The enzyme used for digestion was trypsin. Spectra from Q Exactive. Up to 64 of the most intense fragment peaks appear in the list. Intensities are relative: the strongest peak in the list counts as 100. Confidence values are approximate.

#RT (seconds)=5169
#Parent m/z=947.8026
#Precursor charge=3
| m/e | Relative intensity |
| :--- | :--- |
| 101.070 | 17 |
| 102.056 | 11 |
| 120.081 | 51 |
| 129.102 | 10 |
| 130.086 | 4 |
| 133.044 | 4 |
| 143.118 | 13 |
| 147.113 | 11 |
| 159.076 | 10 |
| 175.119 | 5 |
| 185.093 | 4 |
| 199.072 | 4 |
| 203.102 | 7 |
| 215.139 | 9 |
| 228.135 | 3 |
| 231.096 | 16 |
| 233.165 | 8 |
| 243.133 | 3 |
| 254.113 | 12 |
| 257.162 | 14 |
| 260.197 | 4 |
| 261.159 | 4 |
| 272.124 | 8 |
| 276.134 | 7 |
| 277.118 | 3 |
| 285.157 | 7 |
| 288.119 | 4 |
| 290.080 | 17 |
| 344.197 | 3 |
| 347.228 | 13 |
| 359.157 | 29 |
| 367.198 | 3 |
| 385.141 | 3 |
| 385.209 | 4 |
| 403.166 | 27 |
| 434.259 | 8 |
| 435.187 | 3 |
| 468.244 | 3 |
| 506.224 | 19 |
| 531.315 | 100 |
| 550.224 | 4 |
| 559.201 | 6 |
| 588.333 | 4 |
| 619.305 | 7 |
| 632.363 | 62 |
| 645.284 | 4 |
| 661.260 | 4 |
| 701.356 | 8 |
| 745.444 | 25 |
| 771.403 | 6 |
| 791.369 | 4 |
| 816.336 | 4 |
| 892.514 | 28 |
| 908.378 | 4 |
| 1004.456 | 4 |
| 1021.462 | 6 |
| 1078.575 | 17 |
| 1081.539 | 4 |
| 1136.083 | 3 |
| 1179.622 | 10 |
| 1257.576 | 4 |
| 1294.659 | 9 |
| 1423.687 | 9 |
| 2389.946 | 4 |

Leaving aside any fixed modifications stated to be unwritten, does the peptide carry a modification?
Yes, as follows: carbamidomethylation on C6.

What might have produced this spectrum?
TEQFIC[Carbamidomethyl]ELIGGGIEDTGEFITPSSLK
Confidence in the match: very strong, 99%

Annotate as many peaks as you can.
147.113 (y1) | 260.197 (y2) | 347.228 (y3) | 434.259 (y4) | 531.315 (y5) | 632.363 (y6) | 745.444 (y7) | 892.514 (y8) | 1078.575 (y10) | 1179.622 (y11) | 1294.659 (y12) | 1423.687 (y13) | 231.096 (b2) | 359.157 (b3) | 506.224 (b4) | 619.305 (b5) | 908.378 (b7) | 1021.462 (b8) | 129.102 (y1-H2O) | 130.086 (y1-NH3) | 203.102 (a2) | 159.076 (internal TG) | 185.093 (internal PS) | 215.139 (internal IT) | 228.135 (internal IGG) | 233.165 (internal FI-CO) | 243.133 (internal EL) | 254.113 (internal PSS-H2O) | 261.159 (internal FI) | 272.124 (internal PSS) | 276.134 (internal QF) | 277.118 (internal EF) | 285.157 (internal IGGG) | 288.119 (internal TGE) | 290.080 (internal C[Carbamidomethyl]E) | 385.209 (internal PSSL) | 403.166 (internal IC[Carbamidomethyl]E) | 435.187 (internal TGEF) | 101.070 (imm(Q)) | 102.056 (imm(E)) | 120.081 (imm(F)) | 133.044 (imm(C(cam)))

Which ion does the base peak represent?
The peak at m/z 531.315 comes from y5, that is, the last 5 residues (PSSLK), charge 1+.

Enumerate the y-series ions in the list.
y1, y2, y3, y4, y5, y6, y7, y8, y10, y11, y12 and y13.

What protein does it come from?
Uncharacterized protein (HMPREF9195_01624, A0AA87NLG9, Treponema medium), residues 223 to 248.

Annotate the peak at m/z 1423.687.
At m/z 1423.687: y13, corresponding to the last 13 residues (EDTGEFITPSSLK), charge 1+.